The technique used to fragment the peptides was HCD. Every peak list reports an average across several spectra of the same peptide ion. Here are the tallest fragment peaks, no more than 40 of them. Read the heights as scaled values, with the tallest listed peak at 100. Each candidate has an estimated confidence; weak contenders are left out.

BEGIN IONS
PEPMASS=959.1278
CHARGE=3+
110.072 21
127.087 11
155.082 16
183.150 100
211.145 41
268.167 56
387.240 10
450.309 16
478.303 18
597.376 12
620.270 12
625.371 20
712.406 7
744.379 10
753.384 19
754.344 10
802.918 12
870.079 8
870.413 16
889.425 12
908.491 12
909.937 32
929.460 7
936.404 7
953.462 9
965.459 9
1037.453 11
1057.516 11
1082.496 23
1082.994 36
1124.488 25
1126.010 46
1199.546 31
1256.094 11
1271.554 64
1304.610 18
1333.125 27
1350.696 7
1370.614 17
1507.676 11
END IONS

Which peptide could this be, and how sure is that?
PLGPLFSGC[Carbamidomethyl]QPLTHVFSTC[Carbamidomethyl]RPSC[Carbamidomethyl]SGL (99%)

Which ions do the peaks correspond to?
620.27 -> y6, 936.40 -> y8, 1037.45 -> y9, 1124.49 -> y10, 1271.55 -> y11, 1370.61 -> y12, 1507.68 -> y13, 754.34 -> y13++, 909.94 -> y16++, 1082.50 -> y19++, 1126.01 -> y20++, 1199.55 -> y21++, 1256.09 -> y22++, 1304.61 -> y23++, 870.08 -> y23+++, 1333.13 -> y24++, 211.15 -> b2, 268.17 -> b3, 478.30 -> b5, 625.37 -> b6, 712.41 -> b7, 929.46 -> b9, 1057.52 -> b10, 753.38 -> b14++, 802.92 -> b15++, 965.46 -> y17-NH3++, 1350.70 -> b13-H2O, 744.38 -> b14-H2O++, 183.15 -> a2, 450.31 -> a5, 597.38 -> a6, 953.46 -> parent-NH3+++, 127.09 -> GP-CO internal, 155.08 -> GP internal, 110.07 -> imm H, 870.41 -> y23+++ 13C, 1082.99 -> y19++ 13C